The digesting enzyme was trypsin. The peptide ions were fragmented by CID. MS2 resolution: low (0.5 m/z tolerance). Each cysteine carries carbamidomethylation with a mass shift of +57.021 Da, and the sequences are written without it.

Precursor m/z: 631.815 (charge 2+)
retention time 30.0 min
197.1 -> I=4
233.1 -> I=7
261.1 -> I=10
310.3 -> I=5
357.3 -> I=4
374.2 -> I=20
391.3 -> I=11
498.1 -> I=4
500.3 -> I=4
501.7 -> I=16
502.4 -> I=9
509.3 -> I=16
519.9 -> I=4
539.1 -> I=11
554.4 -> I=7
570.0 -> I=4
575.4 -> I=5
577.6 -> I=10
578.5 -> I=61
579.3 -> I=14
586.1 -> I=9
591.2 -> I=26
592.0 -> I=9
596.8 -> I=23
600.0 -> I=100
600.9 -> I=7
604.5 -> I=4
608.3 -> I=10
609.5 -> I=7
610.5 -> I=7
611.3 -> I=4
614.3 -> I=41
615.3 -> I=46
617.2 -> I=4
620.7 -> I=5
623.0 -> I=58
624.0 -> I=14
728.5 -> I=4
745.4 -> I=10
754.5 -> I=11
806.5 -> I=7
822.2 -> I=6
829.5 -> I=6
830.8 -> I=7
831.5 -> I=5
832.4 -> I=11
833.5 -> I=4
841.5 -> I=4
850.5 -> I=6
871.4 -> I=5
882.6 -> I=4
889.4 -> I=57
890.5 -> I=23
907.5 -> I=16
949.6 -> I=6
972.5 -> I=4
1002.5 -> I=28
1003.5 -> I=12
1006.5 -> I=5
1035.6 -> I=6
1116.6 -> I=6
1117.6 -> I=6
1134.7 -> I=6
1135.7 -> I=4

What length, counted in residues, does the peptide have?
It has 12 residues.

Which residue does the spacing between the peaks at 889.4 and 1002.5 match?
A difference of 113.1 is observed; it matches leucine or isoleucine (L/I), residue mass 113.1.

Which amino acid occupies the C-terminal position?
Lysine, K.

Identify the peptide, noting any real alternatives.
M(ox)LLGSHVSMSGK
Confidence: 99%

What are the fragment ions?
233.1: a2
261.1: b2
374.2: b3
500.3: b5-18
501.7: y10^2
509.3: y5
591.2: y6-17
608.3: y6
623.0: p-18^2
745.4: y7
754.5: b7
832.4: y8
833.5: y8 iso1
841.5: b8
871.4: y9-18
889.4: y9
890.5: y9 iso1
972.5: b9
1002.5: y10
1003.5: y10 iso1
1116.6: b11

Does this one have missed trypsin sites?
None present.

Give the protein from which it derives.
Probable endonuclease 4 (nfo, A6QHA0), residues 1 to 12.